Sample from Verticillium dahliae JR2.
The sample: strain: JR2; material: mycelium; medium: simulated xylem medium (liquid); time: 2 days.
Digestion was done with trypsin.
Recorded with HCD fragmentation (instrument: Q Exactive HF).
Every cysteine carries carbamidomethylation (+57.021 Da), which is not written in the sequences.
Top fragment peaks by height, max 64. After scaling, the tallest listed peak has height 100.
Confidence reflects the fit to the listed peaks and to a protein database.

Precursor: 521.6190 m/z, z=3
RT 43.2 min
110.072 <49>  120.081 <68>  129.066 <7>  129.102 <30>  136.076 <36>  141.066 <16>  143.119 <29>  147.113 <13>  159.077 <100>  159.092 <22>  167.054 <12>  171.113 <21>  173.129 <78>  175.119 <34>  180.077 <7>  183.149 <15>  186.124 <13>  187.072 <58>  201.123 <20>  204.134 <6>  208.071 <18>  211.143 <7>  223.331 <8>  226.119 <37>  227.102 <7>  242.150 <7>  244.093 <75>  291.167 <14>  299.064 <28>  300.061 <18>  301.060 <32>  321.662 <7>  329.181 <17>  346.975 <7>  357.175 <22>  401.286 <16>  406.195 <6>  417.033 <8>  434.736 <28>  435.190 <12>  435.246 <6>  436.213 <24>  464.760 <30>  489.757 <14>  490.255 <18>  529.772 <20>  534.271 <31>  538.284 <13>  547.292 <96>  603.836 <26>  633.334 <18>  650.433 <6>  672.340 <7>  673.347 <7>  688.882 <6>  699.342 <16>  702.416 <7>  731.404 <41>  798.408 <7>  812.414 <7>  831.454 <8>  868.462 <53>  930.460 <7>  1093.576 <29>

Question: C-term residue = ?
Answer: Arginine, R.

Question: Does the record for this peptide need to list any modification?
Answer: No reportable modification.

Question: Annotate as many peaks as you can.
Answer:
ion	m/z
y1	175.119
y3	401.286
y6	731.404
y7	868.462
y7^2	434.736
y9	1093.576
y9^2	547.292
y10^2	603.836
y12^2	688.882
b2	187.072
b3	244.093
b4	357.175
y8-H2O^2	489.757
y8-NH3^2	490.255
y9-H2O^2	538.284
a2	159.077
a4	329.181
internal AG	129.066
internal GL-CO	143.119
internal GL	171.113
internal LP-CO	183.149
internal LP	211.143
internal PQ	226.119
internal AGL	242.150
imm H	110.072

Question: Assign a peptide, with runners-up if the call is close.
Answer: DAGLLPQHSQDLLR 0.90